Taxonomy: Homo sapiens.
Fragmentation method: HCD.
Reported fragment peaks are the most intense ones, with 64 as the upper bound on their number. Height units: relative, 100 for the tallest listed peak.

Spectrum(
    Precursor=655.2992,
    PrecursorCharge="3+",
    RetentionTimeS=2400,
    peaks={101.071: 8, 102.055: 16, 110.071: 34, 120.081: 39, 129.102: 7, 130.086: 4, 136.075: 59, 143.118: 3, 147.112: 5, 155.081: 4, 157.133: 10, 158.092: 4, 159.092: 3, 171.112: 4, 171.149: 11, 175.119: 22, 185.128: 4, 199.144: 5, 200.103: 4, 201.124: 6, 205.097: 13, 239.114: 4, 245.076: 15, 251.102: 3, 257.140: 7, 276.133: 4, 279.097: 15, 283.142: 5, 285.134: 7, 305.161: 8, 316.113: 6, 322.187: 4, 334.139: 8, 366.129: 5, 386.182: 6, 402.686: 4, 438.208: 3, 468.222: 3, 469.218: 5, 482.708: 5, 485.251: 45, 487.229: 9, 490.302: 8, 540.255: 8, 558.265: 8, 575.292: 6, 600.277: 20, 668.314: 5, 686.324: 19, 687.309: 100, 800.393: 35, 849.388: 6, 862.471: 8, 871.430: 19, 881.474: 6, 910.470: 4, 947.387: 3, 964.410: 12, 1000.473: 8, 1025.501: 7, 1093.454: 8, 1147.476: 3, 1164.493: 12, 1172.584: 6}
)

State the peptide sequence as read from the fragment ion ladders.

Precursor m/z = 655.2992, charge = 3+, neutral mass = 1962.876 Da.

From a start of water plus a proton (19.018), the y ions read from the C-terminal end:
y1 175.119: +156.101 = R
y2 322.187: +147.068 = F
y3 485.251: +163.064 = Y
y4 600.277: +115.026 = D
y5 687.309: +87.032 = S
y6 800.393: +113.084 = L/I
y7 871.430: +71.037 = A
y8 1000.473: +129.043 = E
How far from the last y ion to MH+? 963.41 = a gap (residues unknown)

b series, read from the N-terminus, starting from a proton (1.007):
b(n) 386.182: +385.175 = a gap (residues unknown)
b(n) 487.229: +101.047 = T
b(n) 558.265: +71.036 = A
b(n) 686.324: +128.059 = Q
b(n) 849.388: +163.064 = Y
b(n) 964.410: +115.022 = D
b(n) 1093.454: +129.044 = E
b(n) 1164.493: +71.039 = A

Partial sequence: <385.175>TAQYDEALSDYFR. Leu and Ile weigh the same, so both are written L.

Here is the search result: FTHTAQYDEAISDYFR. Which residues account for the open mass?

Gap 385.175 -> FTH (385.175)
Peptide mass: 1962.875 Da (calculated).

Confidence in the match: almost certain
Peak labels: 687.31 = y5; 136.08 = immonium Y; 485.25 = y3; 120.08 = immonium F; 800.39 = y6; 110.07 = immonium H; 175.12 = y1; 600.28 = y4; 871.43 = y7; 686.32 = b6; 102.06 = immonium E; 279.10 = YD internal; 245.08 = DE internal; 964.41 = b8; 1164.49 = b10; 157.13 = AI-CO internal; 487.23 = b4; 101.07 = immonium Q; 1000.47 = y8; 558.27 = b5; 540.26 = b5-H2O; 305.16 = y2-NH3; 1093.45 = b9; 201.12 = IS internal; 386.18 = b3; 849.39 = b7; 316.11 = DEA internal; 668.31 = b6-H2O; 366.13 = SDY internal; 482.71 = b8(2+); 469.22 = b4-H2O; 239.11 = TH internal; 200.10 = AQ internal; 185.13 = AI internal; 158.09 = y1-NH3; 322.19 = y2; 1147.48 = b10-NH3; 468.22 = y3-NH3; 251.10 = YD-CO internal; 947.39 = b8-NH3; 438.21 = HTAQ internal